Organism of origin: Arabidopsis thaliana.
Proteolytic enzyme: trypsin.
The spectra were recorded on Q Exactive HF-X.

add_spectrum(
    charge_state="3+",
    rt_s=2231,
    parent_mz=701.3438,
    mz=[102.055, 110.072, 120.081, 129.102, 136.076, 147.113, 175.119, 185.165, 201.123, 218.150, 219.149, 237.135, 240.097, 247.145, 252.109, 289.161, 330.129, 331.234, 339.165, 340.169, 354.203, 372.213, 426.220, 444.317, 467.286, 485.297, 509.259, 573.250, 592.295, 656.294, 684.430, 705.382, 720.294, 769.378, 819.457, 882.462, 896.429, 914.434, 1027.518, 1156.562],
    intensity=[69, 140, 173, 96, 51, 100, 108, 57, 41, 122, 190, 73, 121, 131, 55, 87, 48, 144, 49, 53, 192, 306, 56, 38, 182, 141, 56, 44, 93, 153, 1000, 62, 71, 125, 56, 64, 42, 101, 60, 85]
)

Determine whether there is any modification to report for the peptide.
Yes, namely oxidation on M13 and oxidation on M14.

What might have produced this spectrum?
FVVHNTSELELLM[Oxidation]M[Oxidation]HNR
Assignment confidence: very strong, 99%

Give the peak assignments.
102.06 immonium E, 110.07 immonium H, 120.08 immonium F, 175.12 y1+, 219.15 a2+, 247.15 b2+, 289.16 y2+, 426.22 y3+, 509.26 y4-CH4SO+, 573.25 y4+, 656.29 y5-CH4SO+, 720.29 y5+, 769.38 y6-CH4SO+, 882.46 y7-CH4SO+, 896.43 b8-H2O+, 914.43 b8+, 1027.52 b9+, 1156.56 b10+

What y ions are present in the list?
y1, y2, y3, y4 and y5.